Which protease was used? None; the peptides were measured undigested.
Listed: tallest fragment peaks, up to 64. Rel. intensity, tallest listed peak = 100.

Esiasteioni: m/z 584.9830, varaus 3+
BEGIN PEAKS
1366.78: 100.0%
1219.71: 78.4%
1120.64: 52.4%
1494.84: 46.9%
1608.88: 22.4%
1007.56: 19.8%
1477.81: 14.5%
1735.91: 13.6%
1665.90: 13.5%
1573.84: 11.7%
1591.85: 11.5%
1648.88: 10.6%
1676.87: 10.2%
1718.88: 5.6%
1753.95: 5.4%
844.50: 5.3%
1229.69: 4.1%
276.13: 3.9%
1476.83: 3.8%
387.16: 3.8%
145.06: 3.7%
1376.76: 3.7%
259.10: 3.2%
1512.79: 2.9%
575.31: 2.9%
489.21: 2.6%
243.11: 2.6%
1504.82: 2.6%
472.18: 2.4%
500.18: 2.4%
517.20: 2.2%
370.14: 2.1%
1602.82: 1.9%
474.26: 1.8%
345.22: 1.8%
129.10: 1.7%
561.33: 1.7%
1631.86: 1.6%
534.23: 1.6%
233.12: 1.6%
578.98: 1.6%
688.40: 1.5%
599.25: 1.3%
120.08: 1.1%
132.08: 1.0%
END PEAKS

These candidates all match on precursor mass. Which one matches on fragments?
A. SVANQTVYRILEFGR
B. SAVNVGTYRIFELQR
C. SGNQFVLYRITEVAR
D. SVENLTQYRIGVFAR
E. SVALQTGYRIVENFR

(C)
Matched b and y ions: 1 for A, 1 for B, 16 for C, 1 for D and 1 for E.

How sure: 0.99
Fragment annotation:
1366.78	y11
1219.71	y10
1120.64	y9
1494.84	y12
1608.88	y13
1007.56	y8
1477.81	y12-NH3
1665.90	y14
1591.85	y13-NH3
1648.88	y14-NH3
844.50	y7
1476.83	y12-H2O
387.16	b4
145.06	b2
259.10	b3
575.31	y5
243.11	NQ internal
517.20	b5-NH3
370.14	b4-NH3
474.26	y4
345.22	y3
534.23	b5
578.98	precursor-H2O^3+
688.40	y6
120.08	F immonium